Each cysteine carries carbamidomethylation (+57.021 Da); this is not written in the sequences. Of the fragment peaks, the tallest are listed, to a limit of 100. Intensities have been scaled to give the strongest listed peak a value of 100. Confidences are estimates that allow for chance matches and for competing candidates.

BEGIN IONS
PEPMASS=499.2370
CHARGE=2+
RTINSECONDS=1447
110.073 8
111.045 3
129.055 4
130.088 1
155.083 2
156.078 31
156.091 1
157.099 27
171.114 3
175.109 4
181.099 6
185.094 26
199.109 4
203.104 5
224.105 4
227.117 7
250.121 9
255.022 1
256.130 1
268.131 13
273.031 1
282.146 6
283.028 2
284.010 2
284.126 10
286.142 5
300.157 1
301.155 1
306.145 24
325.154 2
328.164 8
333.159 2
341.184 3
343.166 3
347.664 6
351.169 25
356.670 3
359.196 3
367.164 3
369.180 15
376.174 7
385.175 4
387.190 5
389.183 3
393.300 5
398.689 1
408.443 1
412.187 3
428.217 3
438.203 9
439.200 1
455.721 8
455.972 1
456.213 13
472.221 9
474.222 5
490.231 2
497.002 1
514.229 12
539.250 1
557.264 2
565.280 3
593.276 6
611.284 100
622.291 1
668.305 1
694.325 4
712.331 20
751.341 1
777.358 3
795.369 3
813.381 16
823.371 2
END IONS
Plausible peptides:
1. SPTTPGETAH 0.99
Mods: none; Chemical formula: C41H64N12O17; Calculated monoisotopic mass: 996.4512 Da; Error: +8.2 ppm; Explained intensity: 76%; Source protein: Carboxypeptidase A2 (CPA2, P48052); Protein positions: 57-66; Observed mass: 996.459 Da; Order not fixed by the main ion series: G6-E7
Ion assignments: 611.284 y6, 156.078 y1, 157.099 a2, 185.094 b2, 306.145 y6^2+, 712.331 y7, 813.381 y8, 369.180 b4-18, 456.213 PGETA internal, 268.131 b3-18, 514.229 y5, 284.126 PGE internal, 110.073 immonium H, 328.164 y3, 455.721 y9^2+, 227.117 y2, 593.276 y6-18, 181.099 PT-18 internal, 347.664 y7-18^2+, 282.146 PTT-18 internal, 286.142 b3, 203.104 TT internal, 387.190 b4, 199.109 PT internal, 694.325 y7-18, 175.109 TT-28 internal, 385.175 TPGE internal, 171.114 PT-28 internal, 356.670 y7^2+, 359.196 a4, 795.369 y8-18, 490.231 prec-18^2+, 155.083 PG internal, 256.130 TPG internal, 439.200 y4-18, 300.157 PTT internal

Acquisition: The biological source of the sample is Homo sapiens. Tandem mass spectra were obtained by HCD.